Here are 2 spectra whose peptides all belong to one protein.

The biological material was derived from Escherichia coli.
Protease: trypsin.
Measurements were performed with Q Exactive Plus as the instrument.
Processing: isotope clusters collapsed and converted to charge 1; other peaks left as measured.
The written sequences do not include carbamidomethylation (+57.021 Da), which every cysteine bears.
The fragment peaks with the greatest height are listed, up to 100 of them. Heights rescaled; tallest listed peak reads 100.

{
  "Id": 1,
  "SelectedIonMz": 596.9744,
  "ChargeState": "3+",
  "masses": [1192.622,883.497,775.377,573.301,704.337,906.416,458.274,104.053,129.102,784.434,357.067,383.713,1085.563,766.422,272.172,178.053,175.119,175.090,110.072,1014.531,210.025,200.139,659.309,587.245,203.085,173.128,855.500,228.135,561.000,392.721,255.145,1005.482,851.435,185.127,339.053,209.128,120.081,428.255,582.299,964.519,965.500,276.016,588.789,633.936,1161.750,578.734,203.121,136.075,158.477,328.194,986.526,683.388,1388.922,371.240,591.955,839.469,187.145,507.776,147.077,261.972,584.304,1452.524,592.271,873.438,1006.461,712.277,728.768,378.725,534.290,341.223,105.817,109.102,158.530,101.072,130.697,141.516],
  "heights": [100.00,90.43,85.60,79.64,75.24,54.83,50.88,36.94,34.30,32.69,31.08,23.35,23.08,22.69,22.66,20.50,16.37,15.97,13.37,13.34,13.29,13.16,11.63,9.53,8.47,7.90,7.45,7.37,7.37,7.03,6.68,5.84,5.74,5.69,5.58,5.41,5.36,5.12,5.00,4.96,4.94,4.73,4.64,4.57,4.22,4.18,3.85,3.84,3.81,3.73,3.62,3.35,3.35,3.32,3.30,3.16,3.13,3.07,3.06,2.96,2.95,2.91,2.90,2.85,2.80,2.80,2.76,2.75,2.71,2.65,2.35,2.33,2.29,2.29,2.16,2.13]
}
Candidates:
* LAERNVTVMAMDSVPR (confident, 99%)
Ions assigned: b8 883.497 | y7 775.377 | y5 573.301 | y6 704.337 | y8 906.416 | y4 458.274 | imm. M 104.053 | b7 784.434 | b7-H2O²⁺ 383.713 | b10 1085.563 | b7-H2O 766.422 | y2 272.172 | y1 175.119 | int. MA-CO 175.090 | b9 1014.531 | int. MA 203.085 | a8 855.500 | b7²⁺ 392.721 | y2-NH3 255.145 | y9 1005.482 | b2 185.127 | b6 683.388 | y3 371.240 | b9²⁺ 507.776 | b5 584.304 | b10-H2O²⁺ 534.290

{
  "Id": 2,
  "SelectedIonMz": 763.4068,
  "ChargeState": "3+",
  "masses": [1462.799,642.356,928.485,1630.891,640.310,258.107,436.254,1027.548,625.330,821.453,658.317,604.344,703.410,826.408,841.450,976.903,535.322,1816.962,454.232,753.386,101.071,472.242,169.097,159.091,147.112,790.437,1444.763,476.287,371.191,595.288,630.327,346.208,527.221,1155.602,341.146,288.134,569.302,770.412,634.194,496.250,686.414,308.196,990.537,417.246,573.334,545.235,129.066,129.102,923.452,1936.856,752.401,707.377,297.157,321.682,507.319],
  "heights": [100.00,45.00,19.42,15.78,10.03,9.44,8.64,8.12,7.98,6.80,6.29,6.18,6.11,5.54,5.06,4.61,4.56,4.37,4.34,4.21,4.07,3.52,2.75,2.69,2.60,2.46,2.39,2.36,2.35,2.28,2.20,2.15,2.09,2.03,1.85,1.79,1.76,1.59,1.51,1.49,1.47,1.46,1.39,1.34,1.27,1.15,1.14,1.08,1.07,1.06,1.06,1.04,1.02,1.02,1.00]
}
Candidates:
* AGEITWPAPPIQVSAQPQAAQK (confident, 99%)
Ions assigned: y14 1462.799 | y6 642.356 | y9 928.485 | y16 1630.891 | b6-H2O 640.310 | b3 258.107 | int. PPIQ 436.254 | y10 1027.548 | y6-NH3 625.330 | b6 658.317 | int. PAPPIQ 604.344 | b8 826.408 | y8 841.450 | int. PPIQV 535.322 | y17 1816.962 | b5-H2O 454.232 | y7-NH3 753.386 | a2 101.071 | b5 472.242 | int. PA 169.097 | imm. W 159.091 | y1 147.112 | int. PAPPI 476.287 | b4 371.191 | a6 630.327 | y3 346.208 | y11 1155.602 | int. TW 288.134 | y11-H2O²⁺ 569.302 | y7 770.412 | int. PQAAQ 496.250 | int. PPI 308.196 | y4 417.246 | b2 129.066 | y1-H2O 129.102 | b9 923.452 | int. AQP 297.157 | y6²⁺ 321.682

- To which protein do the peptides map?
  NAD(P) transhydrogenase subunit alpha (pntA, P07001).

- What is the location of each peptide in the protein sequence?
  LAERNVTVMAMDSVPR (105-120), AGEITWPAPPIQVSAQPQAAQK (363-384).

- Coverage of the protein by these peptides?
  Sequence coverage: 38/510 residues, 7%.